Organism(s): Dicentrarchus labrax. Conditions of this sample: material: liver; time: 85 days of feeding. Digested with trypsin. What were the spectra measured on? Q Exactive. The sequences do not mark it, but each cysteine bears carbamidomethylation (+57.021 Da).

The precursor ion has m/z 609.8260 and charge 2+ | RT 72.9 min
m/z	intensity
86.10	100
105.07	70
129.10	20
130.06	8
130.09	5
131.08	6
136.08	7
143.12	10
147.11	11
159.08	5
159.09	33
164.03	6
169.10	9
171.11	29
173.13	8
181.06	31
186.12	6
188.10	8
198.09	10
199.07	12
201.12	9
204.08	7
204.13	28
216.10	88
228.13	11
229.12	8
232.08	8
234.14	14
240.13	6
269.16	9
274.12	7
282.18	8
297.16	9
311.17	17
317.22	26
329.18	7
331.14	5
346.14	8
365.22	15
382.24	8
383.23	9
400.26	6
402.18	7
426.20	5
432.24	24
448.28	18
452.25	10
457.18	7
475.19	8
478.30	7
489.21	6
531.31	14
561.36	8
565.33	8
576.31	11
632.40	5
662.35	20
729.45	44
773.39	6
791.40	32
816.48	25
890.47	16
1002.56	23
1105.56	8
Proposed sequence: LGGTVEMVDIGK
Reliability: confident
Could also be: none in contention
Modifications: none
Molecular formula: C52H91N13O18S
Theoretical neutral mass: 1217.6326 Da
Precursor mass error: +4.0 ppm
Explained intensity: 50%
Protein: Cytosolic non-specific dipeptidase (cndp2, A0A8C4GQR2)
Taxon: Dicentrarchus labrax
Neutral mass: 1217.637 Da
Order not fixed by the main ion series: none
Fragment assignments: 86.10: imm. L/I; 129.10: y1-H2O; 130.09: y1-NH3; 143.12: a2; 147.11: y1; 171.11: b2; 186.12: y2-H2O; 198.09: GGT-H2O internal; 204.13: y2; 216.10: GGT internal; 228.13: b3; 311.17: b4-H2O; 317.22: y3; 329.18: b4; 346.14: MVD internal; 432.24: y4; 475.19: EMVD internal; 531.31: y5; 662.35: y6; 773.39: y7-H2O; 791.40: y7; 890.47: y8; 1105.56: y11